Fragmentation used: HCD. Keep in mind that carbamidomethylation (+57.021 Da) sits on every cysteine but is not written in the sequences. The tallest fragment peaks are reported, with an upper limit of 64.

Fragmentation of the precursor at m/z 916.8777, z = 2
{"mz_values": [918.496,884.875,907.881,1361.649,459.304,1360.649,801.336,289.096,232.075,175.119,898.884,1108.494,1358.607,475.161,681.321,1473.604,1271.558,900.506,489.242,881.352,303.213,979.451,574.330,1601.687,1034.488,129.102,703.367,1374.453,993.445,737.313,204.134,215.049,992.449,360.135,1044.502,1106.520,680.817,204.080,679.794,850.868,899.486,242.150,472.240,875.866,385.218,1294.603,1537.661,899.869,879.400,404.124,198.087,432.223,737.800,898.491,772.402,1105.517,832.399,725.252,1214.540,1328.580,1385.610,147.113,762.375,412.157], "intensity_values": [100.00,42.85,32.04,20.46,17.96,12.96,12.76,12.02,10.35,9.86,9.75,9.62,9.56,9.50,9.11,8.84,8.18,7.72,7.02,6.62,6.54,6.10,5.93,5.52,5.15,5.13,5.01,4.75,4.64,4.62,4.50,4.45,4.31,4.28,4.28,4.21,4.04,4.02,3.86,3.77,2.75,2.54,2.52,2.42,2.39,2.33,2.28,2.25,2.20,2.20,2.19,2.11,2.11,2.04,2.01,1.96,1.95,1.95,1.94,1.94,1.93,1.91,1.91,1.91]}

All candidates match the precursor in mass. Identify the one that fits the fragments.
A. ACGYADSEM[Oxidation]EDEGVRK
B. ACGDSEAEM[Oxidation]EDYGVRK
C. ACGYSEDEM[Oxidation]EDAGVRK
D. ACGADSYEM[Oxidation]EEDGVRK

(D)
For the b and y ions, the match counts are 13 for A, 10 for B, 9 for C and 21 for D.

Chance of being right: 99%
Peak assignments:
* 129.102 = y1-18
* 147.113 = y1
* 204.080 = a2
* 232.075 = b2
* 289.096 = b3
* 303.213 = y2
* 360.135 = b4
* 404.124 = int. CGAD
* 459.304 = y4
* 475.161 = b5
* 574.330 = y5
* 679.794 = y11^2+
* 703.367 = y6
* 725.252 = b7
* 737.313 = y12^2+
* 801.336 = y14^2+
* 881.352 = y15^2+
* 884.875 = parent-64^2+
* 907.881 = parent-18^2+
* 979.451 = y8
* 1044.502 = y9-64
* 1108.494 = y9
* 1271.558 = y10
* 1358.607 = y11
* 1374.453 = b12
* 1473.604 = y12
* 1601.687 = y14